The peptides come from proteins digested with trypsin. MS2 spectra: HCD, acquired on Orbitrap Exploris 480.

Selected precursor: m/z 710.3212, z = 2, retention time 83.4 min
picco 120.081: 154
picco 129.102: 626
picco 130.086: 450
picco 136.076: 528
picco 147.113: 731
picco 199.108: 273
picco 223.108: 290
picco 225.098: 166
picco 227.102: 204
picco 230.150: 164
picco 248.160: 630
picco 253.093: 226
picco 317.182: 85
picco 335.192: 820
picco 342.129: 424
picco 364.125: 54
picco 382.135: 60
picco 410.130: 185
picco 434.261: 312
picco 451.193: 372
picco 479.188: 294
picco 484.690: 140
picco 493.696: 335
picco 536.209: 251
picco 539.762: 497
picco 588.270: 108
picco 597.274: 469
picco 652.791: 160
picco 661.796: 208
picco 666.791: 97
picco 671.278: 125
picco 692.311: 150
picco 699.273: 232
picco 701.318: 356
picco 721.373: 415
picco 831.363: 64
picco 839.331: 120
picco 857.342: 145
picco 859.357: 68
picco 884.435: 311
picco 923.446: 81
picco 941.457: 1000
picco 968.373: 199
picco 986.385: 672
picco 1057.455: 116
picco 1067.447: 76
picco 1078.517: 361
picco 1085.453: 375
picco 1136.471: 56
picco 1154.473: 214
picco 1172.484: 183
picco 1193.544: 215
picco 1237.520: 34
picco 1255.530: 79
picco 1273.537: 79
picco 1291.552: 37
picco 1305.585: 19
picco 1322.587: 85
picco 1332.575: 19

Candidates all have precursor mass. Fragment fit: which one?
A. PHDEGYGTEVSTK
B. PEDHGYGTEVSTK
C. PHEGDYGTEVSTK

B - PEDHGYGTEVSTK. Matched ions (b and y): 18 for A, 24 for B and 16 for C.

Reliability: very high
Peaks accounted for: 941.457 [y9+] | 335.192 [y3+] | 147.113 [y1+] | 986.385 [b9+] | 248.160 [y2+] | 129.102 [y1-H2O+] | 136.076 [immonium Y] | 539.762 [y10++] | 597.274 [y11++] | 130.086 [y1-NH3+] | 342.129 [b3+] | 721.373 [y7+] | 1085.453 [b10+] | 451.193 [a4+] | 1078.517 [y10+] | 701.318 [prec-H2O++] | 493.696 [b9++] | 434.261 [y4+] | 884.435 [y8+] | 479.188 [b4+] | 199.108 [a2+] | 536.209 [b5+] | 699.273 [b6+] | 253.093 [int(DH)] | 1193.544 [y11+] | 1154.473 [b11-H2O+] | 661.796 [y12++] | 227.102 [b2+] | 968.373 [b9-H2O+] | 1172.484 [b11+] | 225.098 [int(DH-CO)] | 230.150 [y2-H2O+] | 652.791 [y12-H2O++] | 857.342 [b8+] | 484.690 [b9-H2O++] | 671.278 [a6+] | 839.331 [b8-H2O+] | 1057.455 [a10+] | 588.270 [y11-H2O++] | 317.182 [y3-H2O+] | 1322.587 [y12+] | 923.446 [y9-H2O+] | 1273.537 [b12+] | 1255.530 [b12-H2O+] | 1067.447 [b10-H2O+] | 382.135 [int(EDH)] | 364.125 [int(EDH-H2O)]